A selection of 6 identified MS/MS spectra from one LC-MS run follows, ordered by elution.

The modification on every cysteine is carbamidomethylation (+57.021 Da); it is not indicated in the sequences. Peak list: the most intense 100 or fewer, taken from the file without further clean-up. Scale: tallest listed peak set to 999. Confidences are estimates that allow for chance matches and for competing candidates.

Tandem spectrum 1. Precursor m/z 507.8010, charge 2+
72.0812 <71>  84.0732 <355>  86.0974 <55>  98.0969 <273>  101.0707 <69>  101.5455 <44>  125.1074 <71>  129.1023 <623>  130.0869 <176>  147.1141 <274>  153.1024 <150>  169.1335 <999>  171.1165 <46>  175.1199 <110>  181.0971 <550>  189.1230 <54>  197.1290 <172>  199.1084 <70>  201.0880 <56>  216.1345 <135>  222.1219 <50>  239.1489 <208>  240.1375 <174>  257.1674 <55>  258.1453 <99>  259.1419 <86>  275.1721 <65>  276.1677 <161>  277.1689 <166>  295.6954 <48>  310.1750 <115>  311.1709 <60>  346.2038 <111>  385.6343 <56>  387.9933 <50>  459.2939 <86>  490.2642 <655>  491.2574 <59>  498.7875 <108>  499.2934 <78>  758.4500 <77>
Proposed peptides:
1) QKAEVLAQK 99%
Chemical formula: C44H79N13O14; Intensity explained: 34%; Bonds covered: 5 of 8; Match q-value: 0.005; Protein match: ATP synthase subunit b (atpF, P0A2Z2); Species: Streptococcus pneumoniae; Neutral mass: 1013.587 Da
Marked peaks: 72.0812 imm. V | 86.0974 imm. L/I | 101.0707 a1 | 129.1023 y1-H2O | 130.0869 y1-NH3 | 147.1141 y1 | 239.1489 b2-H2O | 240.1375 b2-NH3 | 258.1453 y2-NH3 | 275.1721 y2 | 311.1709 b3-NH3 | 346.2038 y3 | 459.2939 y4 | 498.7875 precursor-H2O^2+ | 499.2934 precursor-H2O^2+ 13C | 758.4500 y7

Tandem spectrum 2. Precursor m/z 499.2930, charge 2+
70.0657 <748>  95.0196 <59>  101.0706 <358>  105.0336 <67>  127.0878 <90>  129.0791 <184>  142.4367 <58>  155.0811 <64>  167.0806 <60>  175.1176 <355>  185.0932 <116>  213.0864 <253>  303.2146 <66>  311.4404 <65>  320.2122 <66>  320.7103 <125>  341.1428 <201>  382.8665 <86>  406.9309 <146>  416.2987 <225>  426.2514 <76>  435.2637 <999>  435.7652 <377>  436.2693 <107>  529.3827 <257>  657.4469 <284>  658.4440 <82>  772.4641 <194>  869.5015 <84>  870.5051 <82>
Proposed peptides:
1) GAPDQLLKR 99%
Chemical formula: C43H76N14O13; Intensity explained: 80%; Bonds covered: 7 of 8; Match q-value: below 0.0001; Protein match: P-type Ca(2+) transporter (SP_1551, A0A0H2UQU8); Species: Streptococcus pneumoniae; Neutral mass: 996.571 Da
Marked peaks: 70.0657 imm. P | 101.0706 a2 | 175.1176 y1 | 185.0932 int(PD-CO) | 213.0864 int(PD) | 303.2146 y2 | 320.7103 y5-NH3^2+ | 341.1428 b4 | 416.2987 y3 | 426.2514 y7-H2O^2+ | 435.2637 y7^2+ | 435.7652 y7^2+ 13C | 436.2693 y7^2+ 13C2 | 529.3827 y4 | 657.4469 y5 | 772.4641 y6

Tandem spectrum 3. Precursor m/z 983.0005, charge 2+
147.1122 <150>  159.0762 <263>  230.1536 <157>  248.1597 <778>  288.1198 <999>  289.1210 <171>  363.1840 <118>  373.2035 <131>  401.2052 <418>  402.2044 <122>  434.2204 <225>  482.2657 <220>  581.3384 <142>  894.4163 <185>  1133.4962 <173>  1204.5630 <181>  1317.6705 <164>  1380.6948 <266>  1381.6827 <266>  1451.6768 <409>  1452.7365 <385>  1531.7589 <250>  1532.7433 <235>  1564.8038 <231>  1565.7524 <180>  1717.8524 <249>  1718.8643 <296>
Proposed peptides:
1) TGEILATTQRPTFDADTK 99%
Chemical formula: C84H137N23O31; Intensity explained: 66%; Bonds covered: 9 of 17; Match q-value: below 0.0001; Protein match: Penicillin-binding protein 2x (pbpX, P14677); Species: Streptococcus pneumoniae; Neutral mass: 1963.986 Da
Marked peaks: 147.1122 y1 | 159.0762 b2 | 230.1536 y2-H2O | 248.1597 y2 | 288.1198 b3 | 289.1210 b3 13C | 363.1840 y3 | 401.2052 b4 | 402.2044 b4 13C | 434.2204 y4 | 894.4163 y8 | 1380.6948 y12 | 1531.7589 b14 | 1564.8038 y14 | 1717.8524 b16 | 1718.8643 b16 13C

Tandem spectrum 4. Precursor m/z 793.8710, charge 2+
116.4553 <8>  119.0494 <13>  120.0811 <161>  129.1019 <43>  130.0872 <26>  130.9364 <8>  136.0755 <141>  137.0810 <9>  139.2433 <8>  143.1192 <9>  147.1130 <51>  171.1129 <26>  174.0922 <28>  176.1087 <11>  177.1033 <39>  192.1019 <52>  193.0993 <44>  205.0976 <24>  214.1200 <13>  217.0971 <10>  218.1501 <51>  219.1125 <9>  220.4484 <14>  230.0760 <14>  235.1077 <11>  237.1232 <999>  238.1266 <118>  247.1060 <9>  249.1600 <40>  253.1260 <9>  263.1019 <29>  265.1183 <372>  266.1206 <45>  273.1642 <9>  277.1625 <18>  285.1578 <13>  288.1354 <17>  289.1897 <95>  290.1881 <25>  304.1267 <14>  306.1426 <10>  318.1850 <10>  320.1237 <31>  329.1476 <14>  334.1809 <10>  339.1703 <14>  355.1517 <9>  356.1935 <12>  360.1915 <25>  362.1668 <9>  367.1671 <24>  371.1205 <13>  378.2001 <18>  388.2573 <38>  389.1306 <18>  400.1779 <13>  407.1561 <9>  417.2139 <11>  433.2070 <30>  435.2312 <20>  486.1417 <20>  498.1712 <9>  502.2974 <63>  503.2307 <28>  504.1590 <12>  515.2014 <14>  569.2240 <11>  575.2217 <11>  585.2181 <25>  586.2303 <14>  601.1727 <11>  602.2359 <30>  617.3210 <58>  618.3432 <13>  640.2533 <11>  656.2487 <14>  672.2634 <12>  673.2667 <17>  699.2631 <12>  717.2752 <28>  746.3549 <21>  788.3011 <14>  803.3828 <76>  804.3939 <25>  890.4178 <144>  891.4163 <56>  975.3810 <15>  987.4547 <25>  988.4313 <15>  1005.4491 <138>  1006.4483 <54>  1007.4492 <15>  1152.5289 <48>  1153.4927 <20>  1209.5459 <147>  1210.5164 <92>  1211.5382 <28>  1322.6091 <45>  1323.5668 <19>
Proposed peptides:
1) TYLGFDSGEDNVAAK 99%
Chemical formula: C69H103N17O26; Intensity explained: 79%; Bonds covered: 13 of 14; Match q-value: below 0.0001; Protein match: Oligopeptide-binding protein AliA (aliA, P35592); Species: Streptococcus pneumoniae; Neutral mass: 1585.727 Da
Marked peaks: 120.0811 imm. F | 129.1019 y1-H2O | 130.0872 y1-NH3 | 136.0755 imm. Y | 143.1192 int(LG-CO) | 147.1130 y1 | 171.1129 int(LG) | 177.1033 int(GF-CO) | 205.0976 int(GF) | 214.1200 int(NV) | 218.1501 y2 | 230.0760 int(DN) | 235.1077 int(FD-CO) | 237.1232 a2 | 238.1266 a2 13C | 247.1060 b2-H2O | 263.1019 int(FD) | 265.1183 b2 | 266.1206 b2 13C | 285.1578 int(NVA) | 289.1897 y3 | 320.1237 int(GFD) | 329.1476 int(DNV) | 356.1935 int(NVAA) | 360.1915 b3-H2O | 378.2001 b3 | 388.2573 y4 | 389.1306 int(DSGE) | 407.1561 int(GFDS) | 417.2139 b4-H2O | 433.2070 int(LGFD) | 435.2312 b4 | 502.2974 y5 | 503.2307 y10^2+ | 617.3210 y6 | 746.3549 y7 | 803.3828 y8 | 890.4178 y9 | 891.4163 y9 13C | 987.4547 y10-H2O | 988.4313 y10-NH3 | 1005.4491 y10 | 1006.4483 y10 13C | 1007.4492 y10 13C2 | 1152.5289 y11 | 1209.5459 y12 | 1322.6091 y13

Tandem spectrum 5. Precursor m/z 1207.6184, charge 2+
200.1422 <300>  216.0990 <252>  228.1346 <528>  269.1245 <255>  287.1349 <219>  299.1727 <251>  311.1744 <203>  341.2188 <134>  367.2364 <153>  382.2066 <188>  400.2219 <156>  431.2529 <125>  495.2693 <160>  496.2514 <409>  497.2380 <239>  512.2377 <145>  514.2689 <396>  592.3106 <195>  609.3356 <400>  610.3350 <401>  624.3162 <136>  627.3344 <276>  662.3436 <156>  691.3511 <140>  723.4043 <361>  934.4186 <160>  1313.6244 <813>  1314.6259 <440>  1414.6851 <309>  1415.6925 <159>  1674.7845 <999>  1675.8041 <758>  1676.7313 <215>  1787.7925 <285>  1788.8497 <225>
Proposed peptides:
1) NIANTILPYTPGSTFTVENAYK 90%
Chemical formula: C110H168N26O35; Intensity explained: 64%; Bonds covered: 7 of 21; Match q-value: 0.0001; Protein match: Penicillin-binding protein 2a (pbp2a, Q8DNB6); Species: Streptococcus pneumoniae; Neutral mass: 2413.222 Da
Marked peaks: 200.1422 a2 | 216.0990 int(NT) | 228.1346 b2 | 269.1245 int(ANT-H2O) | 287.1349 int(ANT) | 299.1727 b3 | 400.2219 int(IANT) | 496.2514 b5-H2O | 497.2380 b5-NH3 | 514.2689 b5 | 609.3356 b6-H2O | 627.3344 b6 | 723.4043 b7-NH3 | 1313.6244 y12 | 1314.6259 y12 13C | 1414.6851 y13 | 1415.6925 y13 13C | 1674.7845 y15

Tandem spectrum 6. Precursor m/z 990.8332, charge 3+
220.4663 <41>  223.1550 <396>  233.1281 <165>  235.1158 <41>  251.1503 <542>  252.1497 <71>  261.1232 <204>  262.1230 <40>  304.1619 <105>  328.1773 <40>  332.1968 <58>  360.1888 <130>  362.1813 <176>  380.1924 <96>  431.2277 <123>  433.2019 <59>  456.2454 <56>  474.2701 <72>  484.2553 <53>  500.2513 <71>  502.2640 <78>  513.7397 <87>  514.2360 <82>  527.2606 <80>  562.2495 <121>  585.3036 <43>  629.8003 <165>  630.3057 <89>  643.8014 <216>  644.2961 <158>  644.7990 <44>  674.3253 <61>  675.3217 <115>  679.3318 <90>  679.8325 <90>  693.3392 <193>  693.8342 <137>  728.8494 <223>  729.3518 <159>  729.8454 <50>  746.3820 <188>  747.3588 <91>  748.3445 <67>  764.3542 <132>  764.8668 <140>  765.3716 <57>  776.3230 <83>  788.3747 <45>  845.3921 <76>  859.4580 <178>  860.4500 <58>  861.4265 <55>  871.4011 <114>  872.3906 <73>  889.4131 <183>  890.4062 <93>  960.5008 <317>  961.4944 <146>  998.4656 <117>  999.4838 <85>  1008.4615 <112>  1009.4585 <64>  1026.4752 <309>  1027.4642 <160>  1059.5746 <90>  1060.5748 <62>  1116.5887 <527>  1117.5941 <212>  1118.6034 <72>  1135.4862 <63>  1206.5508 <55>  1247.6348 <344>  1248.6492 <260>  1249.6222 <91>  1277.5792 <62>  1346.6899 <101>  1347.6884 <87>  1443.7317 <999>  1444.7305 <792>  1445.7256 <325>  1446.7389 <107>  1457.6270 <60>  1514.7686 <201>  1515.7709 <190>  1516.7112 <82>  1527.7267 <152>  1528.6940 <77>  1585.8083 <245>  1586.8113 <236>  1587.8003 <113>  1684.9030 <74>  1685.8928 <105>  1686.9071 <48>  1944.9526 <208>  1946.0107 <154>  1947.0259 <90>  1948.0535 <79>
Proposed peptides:
1) HLEFFNTHPYVAAPVMGVTLALEEER 99%
Chemical formula: C136H204N34O39S; Intensity explained: 71%; Bonds covered: 22 of 25; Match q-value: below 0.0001; Protein match: PTS system, mannose-specific IID component (SP_0282, A0A0H2UNG8); Species: Streptococcus pneumoniae; Neutral mass: 2969.478 Da
Marked peaks: 223.1550 a2 | 233.1281 int(PY-CO) | 251.1503 b2 | 261.1232 int(PY) | 304.1619 y2 | 360.1888 int(PYV) | 362.1813 b3-H2O | 380.1924 b3 | 431.2277 int(PYVA) | 433.2019 y3 | 484.2553 int(PVMGV) | 502.2640 int(PYVAA) | 513.7397 b8^2+ | 527.2606 b4 | 562.2495 y4 | 585.3036 int(PVMGVT) | 643.8014 b10^2+ | 674.3253 b5 | 675.3217 y5 | 693.3392 b11^2+ | 728.8494 b12^2+ | 729.3518 b12^2+ 13C | 746.3820 y6 | 788.3747 b6 | 859.4580 y7 | 861.4265 a7 | 871.4011 b7-H2O | 872.3906 b7-NH3 | 889.4131 b7 | 960.5008 y8 | 1008.4615 b8-H2O | 1009.4585 b8-H2O 13C | 1026.4752 b8 | 1059.5746 y9 | 1060.5748 y9 13C | 1116.5887 y10 | 1117.5941 y10 13C | 1118.6034 y10 13C2 | 1247.6348 y11 | 1346.6899 y12 | 1347.6884 y12 13C | 1443.7317 y13 | 1444.7305 y13 13C | 1445.7256 y13 13C2 | 1446.7389 y13 13C3 | 1514.7686 y14 | 1515.7709 y14 13C | 1527.7267 b13 | 1585.8083 y15 | 1586.8113 y15 13C | 1684.9030 y16 | 1685.8928 y16 13C | 1686.9071 y16 13C2

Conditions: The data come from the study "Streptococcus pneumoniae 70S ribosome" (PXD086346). Species sampled: Streptococcus pneumoniae TIGR4. The study checks for ribosomal protein bL27 and its N-terminal processing in purified 70S ribosomes of Streptococcus pneumoniae. Ribosomes from wild-type TIGR4 are compared with those from a TIGR4 mutant lacking the Prp protease, one run each. Experimental condition: strain: TIGR4; material: purified 70S ribosome; genotype: wild type; extract: in-gel trypsin digest, three gel slices. Cleavage enzyme: trypsin. Measurements were performed with Q Exactive HF as the instrument.